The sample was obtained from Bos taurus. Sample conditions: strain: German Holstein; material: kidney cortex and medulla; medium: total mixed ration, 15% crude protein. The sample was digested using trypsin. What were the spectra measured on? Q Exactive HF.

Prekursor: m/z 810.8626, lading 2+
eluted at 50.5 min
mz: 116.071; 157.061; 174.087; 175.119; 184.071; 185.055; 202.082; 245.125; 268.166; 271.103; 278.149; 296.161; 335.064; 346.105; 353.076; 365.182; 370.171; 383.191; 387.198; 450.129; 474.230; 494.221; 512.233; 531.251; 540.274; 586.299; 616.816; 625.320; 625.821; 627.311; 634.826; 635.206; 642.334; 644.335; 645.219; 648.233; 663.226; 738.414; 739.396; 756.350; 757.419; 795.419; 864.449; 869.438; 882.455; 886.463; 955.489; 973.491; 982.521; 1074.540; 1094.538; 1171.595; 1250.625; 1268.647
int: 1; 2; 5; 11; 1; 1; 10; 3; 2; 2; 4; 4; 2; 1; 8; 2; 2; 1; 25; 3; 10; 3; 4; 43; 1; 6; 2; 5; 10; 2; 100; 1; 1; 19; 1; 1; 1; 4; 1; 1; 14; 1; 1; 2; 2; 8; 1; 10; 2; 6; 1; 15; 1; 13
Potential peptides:
- NSC[+47.9847]PPTSELLGSPDR (90%)
Formula: C64H105N19O28S
Monoisotopic mass: 1619.7097 Da
Mass error: +0.6 ppm
Share of listed intensity explained: 91%
Cleavages seen: 12 of 14
Protein: Glutathione peroxidase 3 (GPX3, P37141)
Protein positions: 154-168
Fragment ions: 175.119 (y1) | 387.198 (y3) | 474.230 (y4) | 531.251 (y5) | 644.335 (y6) | 757.419 (y7) | 886.463 (y8) | 973.491 (y9) | 1074.540 (y10) | 1171.595 (y11) | 586.299 (y11 2+) | 1268.647 (y12) | 634.826 (y12 2+) | 202.082 (b2) | 353.076 (b3) | 450.129 (b4) | 648.233 (b6) | 370.171 (y3-NH3) | 627.311 (y6-NH3) | 869.438 (y8-NH3) | 955.489 (y9-H2O) | 1250.625 (y12-H2O) | 625.821 (y12-H2O 2+) | 184.071 (b2-H2O) | 185.055 (b2-NH3) | 335.064 (b3-H2O) | 174.087 (a2) | 278.149 (internal PPT-H2O) | 296.161 (internal PPT) | 346.105 (internal C[+47.9847]PP) | 383.191 (internal PPTS) | 512.233 (internal PPTSE) | 625.320 (internal PPTSEL)